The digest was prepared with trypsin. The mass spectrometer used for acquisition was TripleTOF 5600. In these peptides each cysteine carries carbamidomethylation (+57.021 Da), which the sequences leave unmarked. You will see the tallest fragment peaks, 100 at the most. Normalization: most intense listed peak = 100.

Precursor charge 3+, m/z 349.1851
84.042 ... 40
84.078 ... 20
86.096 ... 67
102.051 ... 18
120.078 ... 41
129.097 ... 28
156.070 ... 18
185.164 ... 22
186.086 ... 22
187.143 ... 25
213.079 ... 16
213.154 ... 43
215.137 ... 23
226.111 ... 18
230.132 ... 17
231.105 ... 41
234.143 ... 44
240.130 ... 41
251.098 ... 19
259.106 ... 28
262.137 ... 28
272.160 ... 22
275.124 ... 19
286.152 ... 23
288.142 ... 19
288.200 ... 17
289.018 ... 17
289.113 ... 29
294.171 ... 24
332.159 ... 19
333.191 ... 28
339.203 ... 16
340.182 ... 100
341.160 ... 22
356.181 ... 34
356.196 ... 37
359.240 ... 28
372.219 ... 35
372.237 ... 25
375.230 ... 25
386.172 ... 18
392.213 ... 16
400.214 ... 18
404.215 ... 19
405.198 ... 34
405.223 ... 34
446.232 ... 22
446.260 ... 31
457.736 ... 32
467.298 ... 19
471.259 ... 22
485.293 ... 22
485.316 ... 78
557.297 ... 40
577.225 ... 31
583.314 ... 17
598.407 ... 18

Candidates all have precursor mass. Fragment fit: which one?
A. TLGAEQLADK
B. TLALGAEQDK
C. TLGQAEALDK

Choice C, TLGQAEALDK.

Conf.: highly likely, 90%
Assignments:
mz,ion
86.096,imm. L/I
187.143,a(2)
215.137,b(2)
262.137,y(2)
272.160,b(3)
375.230,y(3)
400.214,b(4)
446.260,y(4)
471.259,b(5)
557.297,y(5)-H2O